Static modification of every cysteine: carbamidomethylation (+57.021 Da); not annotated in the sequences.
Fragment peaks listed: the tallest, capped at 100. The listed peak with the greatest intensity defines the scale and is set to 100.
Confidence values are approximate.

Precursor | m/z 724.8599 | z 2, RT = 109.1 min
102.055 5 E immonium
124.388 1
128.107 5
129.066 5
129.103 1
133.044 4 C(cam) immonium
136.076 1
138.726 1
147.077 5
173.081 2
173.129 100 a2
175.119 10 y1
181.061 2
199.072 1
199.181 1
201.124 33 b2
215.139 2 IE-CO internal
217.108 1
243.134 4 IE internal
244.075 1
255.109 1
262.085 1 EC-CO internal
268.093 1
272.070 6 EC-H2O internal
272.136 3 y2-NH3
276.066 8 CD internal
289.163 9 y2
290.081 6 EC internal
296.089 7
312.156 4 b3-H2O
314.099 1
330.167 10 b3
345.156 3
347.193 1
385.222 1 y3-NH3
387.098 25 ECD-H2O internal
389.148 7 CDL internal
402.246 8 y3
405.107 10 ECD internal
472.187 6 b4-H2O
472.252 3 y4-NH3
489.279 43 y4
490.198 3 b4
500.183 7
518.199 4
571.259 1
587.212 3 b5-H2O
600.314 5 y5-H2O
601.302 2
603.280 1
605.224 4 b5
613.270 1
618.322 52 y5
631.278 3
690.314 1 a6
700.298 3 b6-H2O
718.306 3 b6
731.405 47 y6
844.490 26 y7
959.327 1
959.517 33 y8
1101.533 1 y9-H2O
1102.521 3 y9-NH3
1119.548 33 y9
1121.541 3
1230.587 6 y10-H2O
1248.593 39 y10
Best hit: SIECDLLESLNR (prob. 0.99)
Modified residues: only the fixed ones; Share of listed intensity explained: 89%; Backbone bonds with an ion: 10 of 11; Neutral mass: 1447.705 Da; Order not fixed by the main ion series: S1-I2

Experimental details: Organism of origin: Mus musculus. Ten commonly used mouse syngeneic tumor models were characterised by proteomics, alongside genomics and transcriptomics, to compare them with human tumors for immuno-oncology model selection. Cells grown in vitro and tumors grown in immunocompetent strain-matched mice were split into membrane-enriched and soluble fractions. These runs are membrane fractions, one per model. The protease used was trypsin. Instrument: Q Exactive, HCD.